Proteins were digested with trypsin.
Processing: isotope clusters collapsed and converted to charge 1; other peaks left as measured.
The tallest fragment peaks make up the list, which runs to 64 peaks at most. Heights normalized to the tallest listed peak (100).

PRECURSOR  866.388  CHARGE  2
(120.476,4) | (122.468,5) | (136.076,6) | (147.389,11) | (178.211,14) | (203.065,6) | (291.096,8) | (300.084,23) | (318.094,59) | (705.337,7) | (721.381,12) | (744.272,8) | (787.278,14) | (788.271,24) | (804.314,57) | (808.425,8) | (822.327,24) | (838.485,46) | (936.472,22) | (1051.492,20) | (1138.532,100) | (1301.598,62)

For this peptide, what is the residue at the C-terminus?
Arginine, symbol R.

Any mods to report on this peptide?
No, none.

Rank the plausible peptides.
DSDLYSDAGSTLASSSR - 0.99

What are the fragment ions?
| m/z | ion |
|---|---|
| 136.076 | imm. Y |
| 203.065 | b2 |
| 300.084 | b3-18 |
| 318.094 | b3 |
| 721.381 | y7 |
| 808.425 | y8 |
| 936.472 | y10 |
| 1051.492 | y11 |
| 1138.532 | y12 |
| 1301.598 | y13 |

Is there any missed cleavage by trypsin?
Count: 0.

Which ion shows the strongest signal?
For m/z 1138.532, the assignment is y12: the last 12 residues (SDAGSTLASSSR), charge 1+.